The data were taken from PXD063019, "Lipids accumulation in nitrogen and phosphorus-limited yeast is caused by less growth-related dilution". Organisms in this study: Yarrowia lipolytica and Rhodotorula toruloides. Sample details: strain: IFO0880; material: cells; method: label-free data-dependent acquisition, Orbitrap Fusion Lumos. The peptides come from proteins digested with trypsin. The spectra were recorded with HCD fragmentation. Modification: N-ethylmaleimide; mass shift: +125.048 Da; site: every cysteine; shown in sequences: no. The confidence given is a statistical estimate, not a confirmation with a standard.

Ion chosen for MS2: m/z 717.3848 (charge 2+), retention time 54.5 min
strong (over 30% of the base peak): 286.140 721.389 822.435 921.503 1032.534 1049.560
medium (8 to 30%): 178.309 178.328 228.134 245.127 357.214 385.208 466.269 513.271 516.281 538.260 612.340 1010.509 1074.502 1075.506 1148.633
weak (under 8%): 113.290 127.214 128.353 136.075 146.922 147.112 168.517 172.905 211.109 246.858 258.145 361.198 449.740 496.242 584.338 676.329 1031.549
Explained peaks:
ion	m/z
y_8	822.435
y_9	921.503
y_10	1049.560
y_7	721.389
b_3	286.140
y_10-NH3	1032.534
b_4	385.208
y_10-H2O++	516.281
VQ internal	228.134
y_11	1148.633
a_4	357.214
b_6	612.340
b_5	513.271
y_4	466.269
y_7++	361.198
y_1	147.112
a_6	584.338
y_10-H2O	1031.549
b_5-NH3	496.242
a_3	258.145
Y immonium	136.075
Proposed sequence: GDIVQVTPSAYGVK
Reliability: 99%
Runners-up: n/a
Mods: none | Share of listed intensity explained: 81% | Backbone bonds with an ion: 7 of 13 | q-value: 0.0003 | Observed mass: 1432.755 Da